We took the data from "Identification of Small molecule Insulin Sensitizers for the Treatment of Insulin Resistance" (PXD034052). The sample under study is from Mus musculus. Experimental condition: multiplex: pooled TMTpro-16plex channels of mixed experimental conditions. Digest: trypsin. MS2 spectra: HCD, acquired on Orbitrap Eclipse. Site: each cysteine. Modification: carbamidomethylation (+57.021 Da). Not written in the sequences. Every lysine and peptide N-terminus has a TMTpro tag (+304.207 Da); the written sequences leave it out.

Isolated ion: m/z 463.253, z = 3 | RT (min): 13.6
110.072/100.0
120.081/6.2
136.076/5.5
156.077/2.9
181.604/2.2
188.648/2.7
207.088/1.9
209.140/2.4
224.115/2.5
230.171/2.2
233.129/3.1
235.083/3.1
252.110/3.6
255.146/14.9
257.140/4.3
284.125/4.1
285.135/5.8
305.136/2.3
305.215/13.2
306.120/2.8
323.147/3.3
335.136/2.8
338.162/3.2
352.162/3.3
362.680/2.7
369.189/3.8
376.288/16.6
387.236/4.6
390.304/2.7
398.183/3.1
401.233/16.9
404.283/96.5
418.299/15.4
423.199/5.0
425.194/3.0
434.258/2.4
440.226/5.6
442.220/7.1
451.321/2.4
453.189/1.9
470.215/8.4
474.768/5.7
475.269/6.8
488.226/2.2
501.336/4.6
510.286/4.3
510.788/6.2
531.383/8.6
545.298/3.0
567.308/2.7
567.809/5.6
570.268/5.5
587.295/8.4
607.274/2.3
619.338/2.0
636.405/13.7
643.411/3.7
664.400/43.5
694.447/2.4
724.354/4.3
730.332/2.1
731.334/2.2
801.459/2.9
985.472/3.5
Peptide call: VPYHFANHV
Est. probability: 0.99
Elemental formula: C60[13C]7H95N15[15N]2O15; Calculated monoisotopic mass: 1386.7369 Da; Explained intensity: 78%; Protein's organism: Mus musculus; Observed mass: 1386.737 Da; Order not fixed by the main ion series: H8-V9
Ion assignments:
110.072	imm(H)
120.081	imm(F)
136.076	imm(Y)
224.115	internal NH-CO
252.110	internal NH
255.146	y2
257.140	internal HF-CO
285.135	internal HF
305.215	intact tag
323.147	internal ANH
352.162	y3-NH3
362.680	y6^2
369.189	y3
376.288	a1
398.183	internal PYH
401.233	b4^2
404.283	b1
423.199	y4-NH3
440.226	y4
470.215	internal HFAN
474.768	b5^2
475.269	b5^2 13C
501.336	b2
510.286	b6^2
567.308	b7^2
570.268	y5-NH3
587.295	y5
636.405	a3
664.400	b3
724.354	y6
730.332	internal PYHFAN
801.459	b4